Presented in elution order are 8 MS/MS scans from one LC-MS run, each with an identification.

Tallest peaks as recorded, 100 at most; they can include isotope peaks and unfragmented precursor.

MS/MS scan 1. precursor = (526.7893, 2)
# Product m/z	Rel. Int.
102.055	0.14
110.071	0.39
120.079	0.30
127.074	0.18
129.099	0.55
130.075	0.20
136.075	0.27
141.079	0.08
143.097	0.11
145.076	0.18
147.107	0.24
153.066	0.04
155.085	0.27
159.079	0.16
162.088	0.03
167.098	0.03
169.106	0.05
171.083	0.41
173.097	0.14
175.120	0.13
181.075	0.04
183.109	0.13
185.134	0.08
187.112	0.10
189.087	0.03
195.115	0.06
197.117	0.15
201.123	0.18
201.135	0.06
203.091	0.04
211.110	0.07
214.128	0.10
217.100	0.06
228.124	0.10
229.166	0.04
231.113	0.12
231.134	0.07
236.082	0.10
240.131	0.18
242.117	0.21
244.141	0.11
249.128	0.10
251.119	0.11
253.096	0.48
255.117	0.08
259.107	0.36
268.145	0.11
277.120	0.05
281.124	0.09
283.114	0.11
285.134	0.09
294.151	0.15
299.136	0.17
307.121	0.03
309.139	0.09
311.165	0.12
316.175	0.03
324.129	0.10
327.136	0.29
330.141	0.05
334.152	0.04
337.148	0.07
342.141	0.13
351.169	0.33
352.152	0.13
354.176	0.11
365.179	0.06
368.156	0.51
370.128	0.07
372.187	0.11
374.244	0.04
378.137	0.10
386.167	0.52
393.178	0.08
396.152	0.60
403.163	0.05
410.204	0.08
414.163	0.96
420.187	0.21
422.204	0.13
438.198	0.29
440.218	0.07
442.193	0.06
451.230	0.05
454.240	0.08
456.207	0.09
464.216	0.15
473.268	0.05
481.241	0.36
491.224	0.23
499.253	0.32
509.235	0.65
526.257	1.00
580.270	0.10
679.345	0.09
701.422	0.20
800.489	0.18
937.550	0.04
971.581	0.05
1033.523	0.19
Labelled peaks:
ion	m/z
y3	374.244
y6	701.422
y7	800.489
y8	937.550
b2	253.096
b4	451.230
b5	580.270
b6	679.345
b3-H2O	334.152
Imm-E	102.055
Imm-H	110.071
Rank 1: DHVVEVNLK, 90%

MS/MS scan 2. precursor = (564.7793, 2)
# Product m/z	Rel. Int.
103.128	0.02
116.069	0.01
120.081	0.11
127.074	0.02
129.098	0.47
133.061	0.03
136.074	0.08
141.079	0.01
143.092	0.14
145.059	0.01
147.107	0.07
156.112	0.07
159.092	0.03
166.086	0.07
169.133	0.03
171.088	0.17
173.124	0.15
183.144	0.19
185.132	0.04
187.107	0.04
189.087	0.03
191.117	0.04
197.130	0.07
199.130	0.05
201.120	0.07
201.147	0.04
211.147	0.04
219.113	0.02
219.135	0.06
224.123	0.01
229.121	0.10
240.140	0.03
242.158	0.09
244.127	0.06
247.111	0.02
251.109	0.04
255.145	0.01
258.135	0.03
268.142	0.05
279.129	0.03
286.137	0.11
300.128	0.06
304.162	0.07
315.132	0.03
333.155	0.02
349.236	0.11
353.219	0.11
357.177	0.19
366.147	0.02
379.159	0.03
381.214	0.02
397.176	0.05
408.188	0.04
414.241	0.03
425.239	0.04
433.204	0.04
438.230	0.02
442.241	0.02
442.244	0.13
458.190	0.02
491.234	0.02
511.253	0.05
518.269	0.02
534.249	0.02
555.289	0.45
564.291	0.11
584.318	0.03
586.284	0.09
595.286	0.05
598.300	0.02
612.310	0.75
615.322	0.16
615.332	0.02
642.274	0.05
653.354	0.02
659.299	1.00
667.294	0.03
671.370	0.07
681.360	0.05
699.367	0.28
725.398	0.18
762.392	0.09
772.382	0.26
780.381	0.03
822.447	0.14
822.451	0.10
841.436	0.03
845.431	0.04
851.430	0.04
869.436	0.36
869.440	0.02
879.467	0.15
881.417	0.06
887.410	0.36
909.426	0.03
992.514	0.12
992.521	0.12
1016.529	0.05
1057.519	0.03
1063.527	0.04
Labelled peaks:
ion	m/z
y2	304.162
y3	433.204
y5	659.299
y6	772.382
y7	887.410
y9	1057.519
b4	357.177
y5-NH3	642.274
internal-GLD	286.137
Rank 1: AGLDLPEEER, 99%

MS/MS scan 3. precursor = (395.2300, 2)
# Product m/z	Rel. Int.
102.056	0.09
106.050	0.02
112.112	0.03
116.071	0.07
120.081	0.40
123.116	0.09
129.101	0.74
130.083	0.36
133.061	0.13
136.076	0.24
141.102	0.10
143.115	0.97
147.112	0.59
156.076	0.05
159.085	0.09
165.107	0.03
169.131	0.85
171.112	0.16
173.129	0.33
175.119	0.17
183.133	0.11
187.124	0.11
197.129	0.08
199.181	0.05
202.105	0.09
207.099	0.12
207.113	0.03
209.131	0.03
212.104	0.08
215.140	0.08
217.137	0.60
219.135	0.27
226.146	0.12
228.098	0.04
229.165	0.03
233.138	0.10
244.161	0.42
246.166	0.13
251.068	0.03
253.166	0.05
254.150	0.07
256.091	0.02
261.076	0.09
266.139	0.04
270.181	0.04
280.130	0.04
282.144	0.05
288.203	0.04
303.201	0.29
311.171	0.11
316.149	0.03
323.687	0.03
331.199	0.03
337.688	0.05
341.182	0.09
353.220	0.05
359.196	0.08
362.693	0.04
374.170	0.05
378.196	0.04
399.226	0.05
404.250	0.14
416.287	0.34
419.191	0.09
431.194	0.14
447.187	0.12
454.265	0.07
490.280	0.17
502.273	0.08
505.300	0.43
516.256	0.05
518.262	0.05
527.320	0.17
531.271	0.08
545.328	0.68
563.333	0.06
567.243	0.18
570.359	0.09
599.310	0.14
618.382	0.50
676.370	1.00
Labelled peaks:
ion	m/z
y1	147.112
y3	303.201
y4	416.287
y5	545.328
y6	676.370
b3	374.170
y1-H2O	129.101
y5-H2O	527.320
a2	217.137
internal-LGV	270.181
internal-MELG	431.194
Rank 1: LMELGVK, 95%

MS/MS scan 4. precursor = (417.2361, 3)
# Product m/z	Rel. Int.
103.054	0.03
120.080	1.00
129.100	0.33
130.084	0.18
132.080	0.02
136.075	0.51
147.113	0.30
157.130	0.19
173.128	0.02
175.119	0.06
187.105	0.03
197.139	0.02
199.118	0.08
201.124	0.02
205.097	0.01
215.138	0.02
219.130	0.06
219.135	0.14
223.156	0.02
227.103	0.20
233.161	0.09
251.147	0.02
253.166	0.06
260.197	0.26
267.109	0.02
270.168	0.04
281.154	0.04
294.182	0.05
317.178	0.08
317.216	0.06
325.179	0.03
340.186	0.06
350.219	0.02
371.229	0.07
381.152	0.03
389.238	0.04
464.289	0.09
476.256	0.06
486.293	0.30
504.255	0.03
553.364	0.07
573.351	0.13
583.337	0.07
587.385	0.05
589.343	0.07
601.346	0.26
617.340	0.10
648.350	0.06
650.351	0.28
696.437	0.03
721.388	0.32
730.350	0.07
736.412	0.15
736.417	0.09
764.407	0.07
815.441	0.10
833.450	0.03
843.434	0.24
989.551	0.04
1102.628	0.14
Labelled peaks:
ion	m/z
y1	147.113
y2	260.197
y3	389.238
y4	486.293
y5²⁺	325.179
y7	833.450
y8	989.551
y9	1102.628
b5	601.346
b6	764.407
y3-H2O	371.229
y7-H2O	815.441
b5-H2O	583.337
a2	233.161
a5	573.351
a6	736.412
internal-PE	227.103
internal-PEL	340.186
internal-RPSY	504.255
Imm-F	120.080
Imm-Y	136.075
Rank 1: FLRPSYPELK, 99%

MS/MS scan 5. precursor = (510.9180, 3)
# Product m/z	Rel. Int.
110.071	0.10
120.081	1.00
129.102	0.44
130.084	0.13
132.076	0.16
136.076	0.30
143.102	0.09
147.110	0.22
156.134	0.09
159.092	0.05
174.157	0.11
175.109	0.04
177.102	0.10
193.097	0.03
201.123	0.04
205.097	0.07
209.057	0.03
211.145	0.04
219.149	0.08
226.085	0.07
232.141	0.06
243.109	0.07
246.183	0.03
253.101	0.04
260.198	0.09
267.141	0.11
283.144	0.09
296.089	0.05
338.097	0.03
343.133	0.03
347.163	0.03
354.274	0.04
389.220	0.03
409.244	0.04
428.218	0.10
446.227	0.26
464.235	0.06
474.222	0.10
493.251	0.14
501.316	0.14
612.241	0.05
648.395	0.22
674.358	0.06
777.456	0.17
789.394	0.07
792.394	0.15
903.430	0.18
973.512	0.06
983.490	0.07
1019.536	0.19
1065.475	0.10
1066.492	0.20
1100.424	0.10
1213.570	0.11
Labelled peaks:
ion	m/z
y2	246.183
y3	409.244
y5	674.358
y6	789.394
y7	903.430
y8	1066.492
y9	1213.570
y1-H2O	129.102
y1-NH3	130.084
Imm-H	110.071
Imm-F	120.081
Imm-Y	136.076
Rank 1: LGFFYNDQHYVK, 99%

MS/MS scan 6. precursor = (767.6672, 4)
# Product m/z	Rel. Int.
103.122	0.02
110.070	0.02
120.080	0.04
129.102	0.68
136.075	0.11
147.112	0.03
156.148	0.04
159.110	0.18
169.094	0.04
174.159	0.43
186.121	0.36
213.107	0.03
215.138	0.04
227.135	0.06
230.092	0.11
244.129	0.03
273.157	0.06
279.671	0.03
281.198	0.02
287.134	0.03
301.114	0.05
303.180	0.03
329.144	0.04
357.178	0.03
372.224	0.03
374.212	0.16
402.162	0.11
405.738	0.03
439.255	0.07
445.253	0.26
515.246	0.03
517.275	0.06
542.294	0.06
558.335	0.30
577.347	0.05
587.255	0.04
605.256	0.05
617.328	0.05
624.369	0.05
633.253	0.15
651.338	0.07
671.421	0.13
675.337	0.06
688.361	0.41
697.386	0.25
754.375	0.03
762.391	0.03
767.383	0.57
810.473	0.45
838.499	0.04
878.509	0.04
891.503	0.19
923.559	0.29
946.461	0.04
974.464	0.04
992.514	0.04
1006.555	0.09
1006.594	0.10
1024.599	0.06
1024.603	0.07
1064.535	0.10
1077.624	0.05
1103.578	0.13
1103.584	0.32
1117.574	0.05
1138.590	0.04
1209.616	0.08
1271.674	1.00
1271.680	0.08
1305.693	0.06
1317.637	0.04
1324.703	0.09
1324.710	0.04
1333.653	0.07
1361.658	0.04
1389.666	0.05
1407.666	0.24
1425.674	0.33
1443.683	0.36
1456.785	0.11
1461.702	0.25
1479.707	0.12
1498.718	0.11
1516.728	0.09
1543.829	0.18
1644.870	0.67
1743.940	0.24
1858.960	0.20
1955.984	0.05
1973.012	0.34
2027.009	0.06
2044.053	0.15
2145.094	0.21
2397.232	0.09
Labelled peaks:
ion	m/z
y2	303.180
y3	374.212
y4	445.253
y5	558.335
y5²⁺	279.671
y6	671.421
y8	891.503
y10	1103.584
y12	1271.674
y14	1456.785
y15	1543.829
y16	1644.870
y17	1743.940
y18	1858.960
y19	1973.012
y20	2044.053
y21	2145.094
b3	244.129
b4	372.224
b7	697.386
b8	810.473
b8²⁺	405.738
b9	923.559
b10	1024.603
b13	1324.710
b23²⁺	1117.574
b24	2397.232
y19-NH3	1955.984
y20-NH3	2027.009
y21-NH3²⁺	1064.535
b2-H2O	169.094
b10-H2O	1006.594
b11-H2O	1077.624
a2	159.110
internal-IT	215.138
internal-SGK	273.157
internal-TAN	287.134
internal-AND	301.114
internal-NDV	329.144
internal-TAND	402.162
internal-PEVL	439.255
Imm-Y	136.075
Rank 1: SVGKPEVLITANDVTSGKPAPDGYLLAAQR, 99%

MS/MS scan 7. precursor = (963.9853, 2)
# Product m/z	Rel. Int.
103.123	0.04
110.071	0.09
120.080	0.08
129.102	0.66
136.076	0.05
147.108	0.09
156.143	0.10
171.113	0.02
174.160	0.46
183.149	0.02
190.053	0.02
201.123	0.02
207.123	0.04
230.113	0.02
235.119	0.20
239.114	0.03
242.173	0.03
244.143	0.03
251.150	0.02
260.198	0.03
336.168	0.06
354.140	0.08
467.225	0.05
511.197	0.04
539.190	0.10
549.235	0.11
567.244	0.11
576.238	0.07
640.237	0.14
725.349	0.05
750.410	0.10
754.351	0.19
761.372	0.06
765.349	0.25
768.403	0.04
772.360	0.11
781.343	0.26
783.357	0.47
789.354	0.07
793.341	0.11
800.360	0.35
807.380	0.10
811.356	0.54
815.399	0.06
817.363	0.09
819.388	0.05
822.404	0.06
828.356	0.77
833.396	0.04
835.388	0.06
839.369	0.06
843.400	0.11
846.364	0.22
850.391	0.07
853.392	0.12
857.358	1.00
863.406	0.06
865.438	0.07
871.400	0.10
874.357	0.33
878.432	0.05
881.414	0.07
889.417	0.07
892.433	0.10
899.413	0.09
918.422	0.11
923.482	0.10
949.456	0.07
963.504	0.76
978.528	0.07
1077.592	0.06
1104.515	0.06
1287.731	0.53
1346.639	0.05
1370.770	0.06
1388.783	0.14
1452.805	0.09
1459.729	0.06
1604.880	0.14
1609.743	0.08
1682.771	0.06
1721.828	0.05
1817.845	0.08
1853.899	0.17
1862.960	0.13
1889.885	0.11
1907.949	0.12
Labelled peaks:
ion	m/z
y2	260.198
y7	750.410
y8	865.438
y9	978.528
y10	1077.592
y12	1287.731
y13	1388.783
b1	190.053
b4	539.190
b5	640.237
b7	850.391
b8	949.456
y1-H2O	129.102
y13-H2O	1370.770
y15-H2O	1604.880
b5-CH4SO	576.238
a4	511.197
Imm-H	110.071
Imm-F	120.080
Rank 1: [+42.0106]-M[+15.9949]DPHTPIVLDQGTGFLK, 99%

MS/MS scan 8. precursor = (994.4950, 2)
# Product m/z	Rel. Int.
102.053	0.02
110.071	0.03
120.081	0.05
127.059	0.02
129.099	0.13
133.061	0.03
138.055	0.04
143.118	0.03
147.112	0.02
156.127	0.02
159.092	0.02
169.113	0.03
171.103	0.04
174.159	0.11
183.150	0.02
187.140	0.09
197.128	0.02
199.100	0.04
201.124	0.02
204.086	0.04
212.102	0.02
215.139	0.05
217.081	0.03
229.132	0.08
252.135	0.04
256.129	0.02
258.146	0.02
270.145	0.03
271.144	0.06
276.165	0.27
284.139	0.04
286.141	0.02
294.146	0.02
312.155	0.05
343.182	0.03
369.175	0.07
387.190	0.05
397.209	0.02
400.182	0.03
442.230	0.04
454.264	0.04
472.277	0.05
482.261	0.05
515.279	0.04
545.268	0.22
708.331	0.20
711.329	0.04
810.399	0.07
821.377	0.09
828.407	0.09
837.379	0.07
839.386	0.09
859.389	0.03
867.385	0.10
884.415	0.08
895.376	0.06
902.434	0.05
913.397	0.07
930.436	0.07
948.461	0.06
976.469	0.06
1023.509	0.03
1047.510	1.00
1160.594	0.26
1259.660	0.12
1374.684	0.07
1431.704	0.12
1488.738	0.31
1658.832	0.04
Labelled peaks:
ion	m/z
y2	276.165
y5	545.268
y6	708.331
y7	837.379
y9	1047.510
y10	1160.594
y11	1259.660
y12	1374.684
y13	1431.704
y14	1488.738
y16	1658.832
b2	217.081
b4	387.190
b9	828.407
b3-H2O	312.155
b4-H2O	369.175
b5-H2O	482.261
b8-H2O	711.329
b9-H2O	810.399
a1	102.053
internal-SL	201.124
internal-SLG	258.146
Rank 1: ESLGLGGDVLPLEYPGDTR, 90%

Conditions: Proteins were subjected to digestion with trypsin.